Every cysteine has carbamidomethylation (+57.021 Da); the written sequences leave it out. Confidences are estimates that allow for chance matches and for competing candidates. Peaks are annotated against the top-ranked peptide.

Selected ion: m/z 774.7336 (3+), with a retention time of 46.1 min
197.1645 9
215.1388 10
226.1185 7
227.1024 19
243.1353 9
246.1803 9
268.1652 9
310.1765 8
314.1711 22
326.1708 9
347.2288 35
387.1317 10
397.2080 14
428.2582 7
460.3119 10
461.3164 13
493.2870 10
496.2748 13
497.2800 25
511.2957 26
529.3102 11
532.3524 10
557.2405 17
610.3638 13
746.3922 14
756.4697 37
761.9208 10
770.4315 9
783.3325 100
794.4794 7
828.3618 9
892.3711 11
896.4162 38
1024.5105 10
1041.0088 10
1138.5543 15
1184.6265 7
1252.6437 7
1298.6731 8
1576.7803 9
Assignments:
310.1765,y2 +YK
397.2080,y3 +S
557.2405,y4 +C
783.3325,y6 +PE
896.4162,y7 +L
1024.5105,y8 +K
1138.5543,y9 +N
1041.0088,y17 2+
746.3922,b6
1184.6265,b10
1298.6731,b11 +N
770.4315,b13 2+ +KL
761.9208,b13-NH3 2+
215.1388,internal-IE-CO
227.1024,internal-PE
243.1353,internal-IE
326.1708,internal-PEV
387.1317,internal-PEC
Possible peptides:
* KIECSKPEVLNKLPECSYK [99%]
Mods: only the fixed ones
Precursor error: +1.3 ppm
Explained intensity: 51%
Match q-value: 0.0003
Protein: EGF-like domain-containing protein (LOC106606371, A0A1S3S0Q1)
Protein positions: 370-388
Organism: Salmo salar

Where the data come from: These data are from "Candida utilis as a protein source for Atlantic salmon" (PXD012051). Source organism: Salmo salar. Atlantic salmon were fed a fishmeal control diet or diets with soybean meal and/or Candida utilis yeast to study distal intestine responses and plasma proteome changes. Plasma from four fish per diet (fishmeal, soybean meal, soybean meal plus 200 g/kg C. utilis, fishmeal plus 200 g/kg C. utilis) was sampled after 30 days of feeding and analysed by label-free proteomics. Sample details: material: blood plasma. Digestion protease: trypsin. Run on Q Exactive.